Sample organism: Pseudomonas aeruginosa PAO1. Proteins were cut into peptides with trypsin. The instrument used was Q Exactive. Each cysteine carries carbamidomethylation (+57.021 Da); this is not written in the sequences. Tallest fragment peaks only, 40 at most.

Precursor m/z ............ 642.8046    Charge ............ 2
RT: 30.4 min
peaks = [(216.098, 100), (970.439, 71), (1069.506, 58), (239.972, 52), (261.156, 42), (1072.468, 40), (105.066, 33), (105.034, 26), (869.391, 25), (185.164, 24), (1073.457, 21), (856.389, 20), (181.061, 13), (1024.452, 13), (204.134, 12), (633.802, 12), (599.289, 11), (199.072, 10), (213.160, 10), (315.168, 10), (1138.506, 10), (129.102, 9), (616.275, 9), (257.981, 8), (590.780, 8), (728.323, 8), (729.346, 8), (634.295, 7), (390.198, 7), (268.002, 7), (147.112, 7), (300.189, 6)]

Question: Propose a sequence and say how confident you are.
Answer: {"SQVTCRYEGGK": "high"}

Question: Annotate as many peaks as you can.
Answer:
147.112  y(1)
204.134  y(2)
261.156  y(3)
390.198  y(4)
869.391  y(7)
970.439  y(8)
1069.506  y(9)
599.289  y(10)^2+
216.098  b(2)
315.168  b(3)
1024.452  b(8)
129.102  y(1)-18
590.780  y(10)-17^2+
199.072  b(2)-17
633.802  precursor-18^2+
634.295  precursor-17^2+

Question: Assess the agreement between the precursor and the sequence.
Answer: The expected m/z is 642.8037, making the error +1.4 ppm.

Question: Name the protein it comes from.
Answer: S-adenosylmethionine synthase (metK, Q9I5Z0), residues 168 to 178.

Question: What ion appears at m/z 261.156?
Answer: The m/z 261.156 peak is y(3), meaning the last 3 residues (GGK), charge 1+.

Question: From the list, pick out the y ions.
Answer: y1, y2, y3, y4, y7, y8, y9 and y10.